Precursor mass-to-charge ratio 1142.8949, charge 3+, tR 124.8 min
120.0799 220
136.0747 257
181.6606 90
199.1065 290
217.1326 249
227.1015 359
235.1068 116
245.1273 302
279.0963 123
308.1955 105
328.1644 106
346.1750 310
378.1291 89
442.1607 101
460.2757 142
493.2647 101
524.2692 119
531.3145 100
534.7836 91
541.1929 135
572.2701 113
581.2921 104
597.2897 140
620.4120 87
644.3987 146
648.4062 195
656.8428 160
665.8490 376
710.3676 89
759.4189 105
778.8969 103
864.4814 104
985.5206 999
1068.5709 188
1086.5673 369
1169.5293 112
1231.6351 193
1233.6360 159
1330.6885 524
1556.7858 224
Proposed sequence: LGIGPPITDGFYYDFDVPEPFTPEDLAALEK 90%
Calculated mass: 3425.6595 Da; Intensity explained: 95%; Species: Mycobacterium tuberculosis; Neutral mass: 3425.663 Da; Residues the ladder does not order: L1-I7, T8-D9, G10-F11, Y13-V17, P18-E19, P23-E24, A28-K31
Matched peaks: imm(F) at 120.0799, imm(Y) at 136.0747, internal TP at 199.1065, internal PF-CO at 217.1326, internal PE at 227.1015, internal PF at 245.1273, internal YD at 279.0963, internal PPI at 308.1955, internal PFT-H2O at 328.1644, internal PFT at 346.1750, internal DFD at 378.1291, internal YYD at 442.1607, y4 at 460.2757, y9++ at 493.2647, internal PPITD at 524.2692, y5 at 531.3145, y10-H2O++ at 534.7836, internal YDFD at 541.1929, internal PEPFT at 572.2701, internal PPITDG at 581.2921, internal PEDLAA at 597.2897, a7 at 620.4120, y6 at 644.3987, b7 at 648.4062, y12-H2O++ at 656.8428, y12++ at 665.8490, y7 at 759.4189, y14++ at 778.8969, b9 at 864.4814, y9 at 985.5206, b11 at 1068.5709, y10 at 1086.5673, b12 at 1231.6351, y11 at 1233.6360, y12 at 1330.6885, y14 at 1556.7858

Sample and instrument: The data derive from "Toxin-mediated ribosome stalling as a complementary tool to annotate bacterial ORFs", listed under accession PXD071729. Organism: Mycobacterium tuberculosis H37Rv. Proteins were subjected to digestion with trypsin. Measured on Orbitrap Eclipse.